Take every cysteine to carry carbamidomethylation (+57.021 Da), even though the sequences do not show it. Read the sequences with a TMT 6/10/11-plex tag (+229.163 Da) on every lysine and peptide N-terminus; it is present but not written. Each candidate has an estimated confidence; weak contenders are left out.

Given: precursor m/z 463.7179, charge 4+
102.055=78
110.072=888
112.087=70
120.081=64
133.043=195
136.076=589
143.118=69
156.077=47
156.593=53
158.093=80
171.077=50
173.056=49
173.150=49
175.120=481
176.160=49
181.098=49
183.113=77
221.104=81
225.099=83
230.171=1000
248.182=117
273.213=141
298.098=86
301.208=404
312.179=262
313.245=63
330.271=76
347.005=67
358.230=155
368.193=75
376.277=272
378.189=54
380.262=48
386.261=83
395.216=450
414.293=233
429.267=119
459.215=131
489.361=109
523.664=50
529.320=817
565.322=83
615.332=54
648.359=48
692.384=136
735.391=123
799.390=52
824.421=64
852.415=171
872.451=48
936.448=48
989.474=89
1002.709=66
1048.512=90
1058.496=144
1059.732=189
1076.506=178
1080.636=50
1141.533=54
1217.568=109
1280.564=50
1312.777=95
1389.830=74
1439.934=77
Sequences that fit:
1. ALDYCHSM(ox)GIM(ox)HR | 99%
Modifications: oxidation on M8 and oxidation on M11
Formula: C74[13C]4H123N22[15N]O23S3
Calculated mass: 1850.8429 Da
Explained intensity: 71%
Cleavages seen: 11 of 12
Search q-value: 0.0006
Neutral mass: 1850.842 Da
Fragment annotation: 230.17 -> whole tag, 110.07 -> imm. H, 529.32 -> b3, 136.08 -> imm. Y, 175.12 -> y1, 395.22 -> y3-64, 301.21 -> b1, 312.18 -> y2, 414.29 -> b2, 133.04 -> imm. C(cam), 1076.51 -> b7, 852.42 -> b5, 1058.50 -> b7-18, 273.21 -> a1, 692.38 -> b4, 459.22 -> y3, 1048.51 -> a7, 989.47 -> b6, 298.10 -> int(CH), 225.10 -> int(HS), 565.32 -> y5-64, 158.09 -> y1-17, 112.09 -> imm. R-17, 824.42 -> a5, 156.59 -> y2^2+, 799.39 -> y7-64, 1280.56 -> b9, 936.45 -> y8-64

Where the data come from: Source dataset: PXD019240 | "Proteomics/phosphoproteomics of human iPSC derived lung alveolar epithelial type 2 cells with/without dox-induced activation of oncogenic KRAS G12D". The sample was obtained from Homo sapiens. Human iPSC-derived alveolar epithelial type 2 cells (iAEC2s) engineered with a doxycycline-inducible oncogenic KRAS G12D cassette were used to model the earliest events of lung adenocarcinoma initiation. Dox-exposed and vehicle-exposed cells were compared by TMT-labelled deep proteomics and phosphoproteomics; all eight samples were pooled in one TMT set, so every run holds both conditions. Experimental condition: strain: iPSC line with NKX2-1 GFP and SFTPC tdTomato reporters; material: iPSC-derived alveolar epithelial type 2 cells; genotype: doxycycline-inducible KRAS G12D in AAVS1; extract: whole proteome; tmt mix: doxycycline vs vehicle. Enzyme: trypsin. The spectra were recorded on Q Exactive HF-X. The peak lists were processed by MaxQuant, which moves fragments of known charge to their 1+ m/z.